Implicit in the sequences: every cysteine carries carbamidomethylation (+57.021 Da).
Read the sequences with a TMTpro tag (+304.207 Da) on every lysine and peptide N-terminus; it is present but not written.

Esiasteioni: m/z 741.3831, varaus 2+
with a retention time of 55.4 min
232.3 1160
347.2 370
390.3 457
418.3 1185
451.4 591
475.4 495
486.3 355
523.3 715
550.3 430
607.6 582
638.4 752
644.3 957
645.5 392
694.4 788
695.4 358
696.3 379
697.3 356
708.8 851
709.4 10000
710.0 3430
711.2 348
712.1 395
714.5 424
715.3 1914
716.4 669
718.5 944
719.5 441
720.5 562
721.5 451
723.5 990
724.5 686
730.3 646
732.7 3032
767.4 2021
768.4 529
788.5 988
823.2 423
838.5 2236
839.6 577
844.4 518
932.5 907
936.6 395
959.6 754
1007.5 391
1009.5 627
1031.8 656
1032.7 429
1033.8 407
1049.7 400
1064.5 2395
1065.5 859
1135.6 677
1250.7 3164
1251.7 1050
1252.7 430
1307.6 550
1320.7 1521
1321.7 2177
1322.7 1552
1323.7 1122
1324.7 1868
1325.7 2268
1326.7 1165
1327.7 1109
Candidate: LGYEAPAEDGR
ID confidence: 0.99
Next best: none
Mods: only the fixed ones
Monoisotopic mass: 1480.7483 Da
Intensity explained: 38%
Ions assigned: 1250.7: b9, 732.7: precursor-H2O++, 1064.5: y10, 838.5: b5, 767.4: b4, 715.3: y7, 418.3: b1, 232.3: y2, 1251.7: b9 isotope, 644.3: y6, 1065.5: y10 isotope, 638.4: b3, 1135.6: b8, 716.4: y7 isotope, 839.6: b5 isotope, 1307.6: b10, 768.4: b4 isotope, 844.4: y8, 475.4: b2, 390.3: a1, 645.5: y6 isotope, 1007.5: y9, 347.2: y3

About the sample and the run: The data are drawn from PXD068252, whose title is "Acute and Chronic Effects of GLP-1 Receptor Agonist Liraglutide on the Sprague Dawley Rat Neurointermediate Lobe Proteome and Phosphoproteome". This sample is of Rattus norvegicus origin. Recorded for this sample: material: neurointermediate lobe of pituitary; strain: Sprague Dawley; fraction: 10. Digestion: trypsin. Instrument used: Orbitrap Fusion Lumos. Fragmentation used: CID. Low-resolution MS/MS; allow 0.5 m/z on fragment masses.